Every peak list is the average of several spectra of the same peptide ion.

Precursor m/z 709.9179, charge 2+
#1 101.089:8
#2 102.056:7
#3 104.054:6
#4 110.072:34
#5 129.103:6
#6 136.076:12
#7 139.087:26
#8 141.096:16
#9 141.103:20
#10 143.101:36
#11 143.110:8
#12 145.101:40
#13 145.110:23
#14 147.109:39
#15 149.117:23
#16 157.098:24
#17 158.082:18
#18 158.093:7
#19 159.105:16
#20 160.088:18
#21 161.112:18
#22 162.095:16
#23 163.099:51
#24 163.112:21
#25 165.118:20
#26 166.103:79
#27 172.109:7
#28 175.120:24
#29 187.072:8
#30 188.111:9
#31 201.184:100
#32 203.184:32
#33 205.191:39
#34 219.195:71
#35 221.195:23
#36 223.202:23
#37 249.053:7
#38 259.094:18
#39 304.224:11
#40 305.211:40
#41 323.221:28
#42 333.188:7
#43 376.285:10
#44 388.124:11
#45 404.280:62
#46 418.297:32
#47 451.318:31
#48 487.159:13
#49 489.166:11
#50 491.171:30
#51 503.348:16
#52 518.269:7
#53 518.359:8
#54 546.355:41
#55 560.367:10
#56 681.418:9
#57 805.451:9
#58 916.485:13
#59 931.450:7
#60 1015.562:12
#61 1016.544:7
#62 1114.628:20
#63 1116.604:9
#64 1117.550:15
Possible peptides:
- [iTRAQ8plex]-VVGMNYK[iTRAQ8plex], 90%
PTMs: an iTRAQ 8-plex tag on the N-terminus and an iTRAQ 8-plex tag on K7; Chemical formula: C50[13C]14H107N15[15N]2O16S
Assignments:
ion	m/z
Imm-M	104.054
Imm-Y	136.076
whole tag	305.211
a1	376.285
b1	404.280
y1	451.318
b2	503.348
b3	560.367
b5	805.451
y5	916.485
y6	1015.562

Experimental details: The biological source of the sample is Escherichia coli. Fragmentation was done with HCD.